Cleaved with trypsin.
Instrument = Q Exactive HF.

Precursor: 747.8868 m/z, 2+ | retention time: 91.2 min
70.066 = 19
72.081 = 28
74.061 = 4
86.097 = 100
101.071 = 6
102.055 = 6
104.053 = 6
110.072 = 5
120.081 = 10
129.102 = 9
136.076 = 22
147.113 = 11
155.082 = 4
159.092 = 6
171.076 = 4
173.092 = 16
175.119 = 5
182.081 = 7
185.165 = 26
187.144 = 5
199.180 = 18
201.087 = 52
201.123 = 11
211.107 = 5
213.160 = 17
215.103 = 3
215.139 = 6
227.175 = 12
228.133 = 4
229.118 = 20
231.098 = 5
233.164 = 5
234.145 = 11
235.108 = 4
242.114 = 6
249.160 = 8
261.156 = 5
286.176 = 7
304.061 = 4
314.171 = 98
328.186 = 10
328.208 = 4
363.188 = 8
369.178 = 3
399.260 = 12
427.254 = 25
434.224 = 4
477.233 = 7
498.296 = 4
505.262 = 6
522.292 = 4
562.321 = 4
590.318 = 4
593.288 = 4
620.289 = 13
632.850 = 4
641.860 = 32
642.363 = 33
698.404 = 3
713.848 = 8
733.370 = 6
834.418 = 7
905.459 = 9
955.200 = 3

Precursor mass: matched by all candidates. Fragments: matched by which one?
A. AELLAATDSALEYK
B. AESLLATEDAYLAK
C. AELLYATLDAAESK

The answer is C, AELLYATLDAAESK.

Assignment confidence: very high, 99%
Fragment matches: 74.061 is immonium T; 86.097 is immonium L/I; 102.055 is immonium E; 129.102 is y1-H2O; 136.076 is immonium Y; 147.113 is y1; 173.092 is a2; 187.144 is int. TL-CO; 199.180 is int. LL-CO; 201.087 is b2; 201.123 is int. LD-CO; 215.139 is int. TL; 227.175 is int. LL; 229.118 is int. LD; 234.145 is y2; 235.108 is int. YA; 286.176 is a3; 314.171 is b3; 363.188 is y3; 399.260 is a4; 427.254 is b4; 434.224 is y4; 505.262 is y5; 562.321 is a5; 590.318 is b5; 620.289 is y6; 733.370 is y7; 834.418 is y8; 905.459 is y9